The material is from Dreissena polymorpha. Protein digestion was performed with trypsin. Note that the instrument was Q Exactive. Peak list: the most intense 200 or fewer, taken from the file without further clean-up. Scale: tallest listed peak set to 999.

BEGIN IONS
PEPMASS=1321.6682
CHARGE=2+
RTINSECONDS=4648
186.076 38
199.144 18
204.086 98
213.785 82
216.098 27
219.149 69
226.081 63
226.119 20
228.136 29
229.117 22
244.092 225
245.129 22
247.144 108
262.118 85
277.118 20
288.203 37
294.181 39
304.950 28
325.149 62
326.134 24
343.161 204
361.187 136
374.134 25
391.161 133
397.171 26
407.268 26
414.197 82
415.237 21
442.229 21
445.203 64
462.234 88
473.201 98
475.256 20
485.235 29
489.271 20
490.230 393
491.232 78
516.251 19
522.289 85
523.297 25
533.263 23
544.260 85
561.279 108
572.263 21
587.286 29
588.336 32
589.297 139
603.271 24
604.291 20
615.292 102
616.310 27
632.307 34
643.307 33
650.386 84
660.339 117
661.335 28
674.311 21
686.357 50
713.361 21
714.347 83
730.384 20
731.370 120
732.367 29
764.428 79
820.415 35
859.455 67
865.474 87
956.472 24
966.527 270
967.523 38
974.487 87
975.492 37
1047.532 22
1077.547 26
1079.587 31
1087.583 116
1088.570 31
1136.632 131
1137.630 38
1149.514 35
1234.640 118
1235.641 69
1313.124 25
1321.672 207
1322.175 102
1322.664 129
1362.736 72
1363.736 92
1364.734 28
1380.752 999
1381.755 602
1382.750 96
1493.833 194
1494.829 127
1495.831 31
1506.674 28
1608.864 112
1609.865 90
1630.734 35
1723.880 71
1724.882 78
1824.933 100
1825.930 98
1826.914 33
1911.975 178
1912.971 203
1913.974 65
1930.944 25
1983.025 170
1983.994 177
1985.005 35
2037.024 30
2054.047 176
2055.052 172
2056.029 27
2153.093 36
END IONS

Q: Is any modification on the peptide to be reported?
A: Modifications to report: none.

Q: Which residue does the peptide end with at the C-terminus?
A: K = lysine.

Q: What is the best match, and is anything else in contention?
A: VFNEVAASTDDIPFGITTNKDLFK, confident

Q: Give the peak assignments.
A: y2 +FK 294.18, y3 +L 407.27, y4 +D 522.29, y5 +K 650.39, y6 +N 764.43, y7 +T 865.47, y8 +T 966.53, y10 +GI 1136.63, y12 +PF 1380.75, y13 +I 1493.83, y14 +D 1608.86, y15 +D 1723.88, y16 +T 1824.93, y17 +S 1911.98, y18 +A 1983.03, y19 +A 2054.05, y20 +V 2153.09, b2 +VF 247.14, b3 +N 361.19, b4 +E 490.23, b5 +V 589.30, b6 +A 660.34, b7 +A 731.37, b11 1149.51, y12-H2O 1362.74, y12-NH3 1363.74, y19-NH3 2037.02, b4-NH3 473.20, b5-NH3 572.26, b6-NH3 643.31, b7-H2O 713.36, b7-NH3 714.35, a2 219.15, a4 462.23, precursor++ 1321.67, int TN 216.10, int NE-H2O 226.08, int EV 229.12, int NE 244.09, int PF 245.13, int FN 262.12, int NEV-H2O 325.15, int NEV 343.16, int FNE 391.16, int NEVA 414.20, int IPFG 415.24, b4 isotope 491.23, b7 isotope 732.37, y8 isotope 967.52, y10 isotope 1137.63, precursor++ isotope 1322.18, y12-NH3 isotope 1364.73, y12 isotope 1381.76, y12 2nd isotope 1382.75, y13 isotope 1494.83, y13 2nd isotope 1495.83, y14 isotope 1609.87, y15 isotope 1724.88, y16 isotope 1825.93, y17 isotope 1912.97, y17 2nd isotope 1913.97, y19 isotope 2055.05

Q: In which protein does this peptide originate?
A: Protein disulfide-isomerase (DPMN_032325, A0A9D4M3R1), residues 168 to 191.

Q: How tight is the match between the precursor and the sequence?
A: Using the theoretical m/z of 1321.6711, one obtains an error of -2.2 ppm.

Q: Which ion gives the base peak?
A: The peak at m/z 1380.752 is assigned to y12, which represents the last 12 residues (PFGITTNKDLFK), charge 1+.